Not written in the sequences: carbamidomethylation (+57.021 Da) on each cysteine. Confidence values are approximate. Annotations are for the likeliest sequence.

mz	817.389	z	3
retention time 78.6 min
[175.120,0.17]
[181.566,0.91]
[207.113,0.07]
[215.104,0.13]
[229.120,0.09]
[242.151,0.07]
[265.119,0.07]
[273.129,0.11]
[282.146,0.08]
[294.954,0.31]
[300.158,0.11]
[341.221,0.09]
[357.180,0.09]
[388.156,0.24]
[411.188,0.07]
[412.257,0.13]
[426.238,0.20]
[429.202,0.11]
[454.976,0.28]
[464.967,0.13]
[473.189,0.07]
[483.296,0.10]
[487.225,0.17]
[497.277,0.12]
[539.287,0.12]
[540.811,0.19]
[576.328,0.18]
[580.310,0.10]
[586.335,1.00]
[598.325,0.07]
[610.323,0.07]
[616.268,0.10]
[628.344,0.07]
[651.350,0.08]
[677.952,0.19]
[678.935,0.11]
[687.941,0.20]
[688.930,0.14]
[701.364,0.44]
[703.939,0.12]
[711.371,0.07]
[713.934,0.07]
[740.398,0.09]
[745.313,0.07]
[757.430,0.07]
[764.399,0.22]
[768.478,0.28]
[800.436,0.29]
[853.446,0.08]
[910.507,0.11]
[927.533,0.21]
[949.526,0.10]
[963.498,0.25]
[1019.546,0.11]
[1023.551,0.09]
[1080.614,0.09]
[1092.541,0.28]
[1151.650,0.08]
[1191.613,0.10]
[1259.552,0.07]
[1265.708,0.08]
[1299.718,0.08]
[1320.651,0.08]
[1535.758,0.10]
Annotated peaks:
ion	m/z
y5	586.335
y6	701.364
y7	800.436
y9	1092.541
y8	963.498
b3	388.156
b4	487.225
y1	175.120
int(EEK[Acetyl])	429.202
b2	273.129
y10	1191.613
y13	1535.758
b5	616.268
int(QEV)	357.180
y11	1320.651
int(EEK[Acetyl]-18)	411.188
b6	745.313
b10	1259.552
int(DVEE)	473.189
Best hit: [Acetyl]-MVDVEEK[Acetyl]SQEVEYVDPTVNR (very high)
Chemical formula: C104H164N26O40S; Matched intensity: 37%; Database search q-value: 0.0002

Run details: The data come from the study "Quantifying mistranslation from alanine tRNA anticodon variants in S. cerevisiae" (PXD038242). Species sampled: Saccharomyces cerevisiae. Experimental condition: material: cells; medium: medium lacking leucine and uracil. enzyme=trypsin. MS2 spectra: HCD, acquired on Orbitrap Eclipse.